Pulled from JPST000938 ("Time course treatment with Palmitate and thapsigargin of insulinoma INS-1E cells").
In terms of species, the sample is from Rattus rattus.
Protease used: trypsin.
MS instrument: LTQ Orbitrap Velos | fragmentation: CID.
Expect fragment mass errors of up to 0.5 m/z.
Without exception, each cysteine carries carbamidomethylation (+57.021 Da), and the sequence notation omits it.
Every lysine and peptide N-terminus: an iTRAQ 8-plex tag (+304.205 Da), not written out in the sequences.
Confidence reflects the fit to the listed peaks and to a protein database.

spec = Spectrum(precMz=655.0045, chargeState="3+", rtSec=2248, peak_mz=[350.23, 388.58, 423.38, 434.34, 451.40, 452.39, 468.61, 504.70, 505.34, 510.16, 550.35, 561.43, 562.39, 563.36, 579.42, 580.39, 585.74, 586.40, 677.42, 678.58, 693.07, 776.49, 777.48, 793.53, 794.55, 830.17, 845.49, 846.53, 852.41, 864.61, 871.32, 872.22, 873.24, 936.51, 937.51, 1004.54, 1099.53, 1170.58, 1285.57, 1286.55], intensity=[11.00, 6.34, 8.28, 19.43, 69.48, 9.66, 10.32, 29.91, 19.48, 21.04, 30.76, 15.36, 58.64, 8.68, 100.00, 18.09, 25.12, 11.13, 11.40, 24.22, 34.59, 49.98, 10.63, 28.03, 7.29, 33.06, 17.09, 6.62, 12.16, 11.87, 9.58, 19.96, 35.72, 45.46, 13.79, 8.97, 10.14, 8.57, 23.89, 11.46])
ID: EAGDVCYADVQK, probability 99%
Modifications: only the fixed ones | Formula: C70[13C]14H135N21[15N]2O28S | Precursor error: -3.1 ppm | From protein: Serine/arginine-rich splicing factor 9 (Srsf9, Q5PPI1) | Residues: 133-144
Interpreted peaks: b1 (434.34), y1 (451.40), y1+i (452.39), b2 (505.34), b7(2+) (550.35), y2-18 (561.43), b3 (562.39), b3+i (563.36), y2 (579.42), y2+i (580.39), b4 (677.42), y3 (678.58), b10(2+) (693.07), b5 (776.49), b5+i (777.48), y4 (793.53), y4+i (794.55), y5 (864.61), b6 (936.51), b6+i (937.51), b7 (1099.53), b8 (1170.58), b9 (1285.57), b9+i (1286.55)